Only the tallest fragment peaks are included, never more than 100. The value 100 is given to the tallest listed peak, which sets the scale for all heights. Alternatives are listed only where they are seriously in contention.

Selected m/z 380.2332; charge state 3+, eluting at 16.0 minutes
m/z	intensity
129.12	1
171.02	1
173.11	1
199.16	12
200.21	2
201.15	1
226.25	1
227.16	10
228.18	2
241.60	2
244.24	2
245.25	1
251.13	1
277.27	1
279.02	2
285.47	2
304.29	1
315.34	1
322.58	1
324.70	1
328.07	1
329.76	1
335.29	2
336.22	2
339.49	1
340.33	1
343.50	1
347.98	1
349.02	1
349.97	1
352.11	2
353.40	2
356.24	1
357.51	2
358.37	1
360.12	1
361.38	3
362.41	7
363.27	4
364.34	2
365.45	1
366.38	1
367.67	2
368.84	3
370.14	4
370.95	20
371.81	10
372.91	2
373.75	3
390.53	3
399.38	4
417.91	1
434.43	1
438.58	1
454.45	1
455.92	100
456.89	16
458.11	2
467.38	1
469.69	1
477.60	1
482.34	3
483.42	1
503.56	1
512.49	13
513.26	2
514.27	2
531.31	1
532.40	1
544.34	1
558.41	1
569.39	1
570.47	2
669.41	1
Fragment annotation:
y8^2 455.92
b2 227.16
a2 199.16
Proposed peptide: LLLERSHAAK at M+1
P(correct): 0.80
Not ruled out: none in contention

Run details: In terms of species, the sample is from Homo sapiens. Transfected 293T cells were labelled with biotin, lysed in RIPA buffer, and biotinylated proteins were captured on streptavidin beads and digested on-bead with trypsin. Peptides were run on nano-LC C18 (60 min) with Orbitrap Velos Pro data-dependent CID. Sample conditions: strain: HEK293T; material: cells, streptavidin pull-down of biotinylated proteins; genotype: BioID-CTNNB1 fusion, transient; treatment: biotin; dose: 50 µM biotin; time: 18 h biotin labelling; medium: DMEM with 10% fetal bovine serum. Protease: trypsin. Precursors were fragmented using CID; instrument: LTQ Orbitrap Velos. Fragment m/z values are accurate only to about 0.5.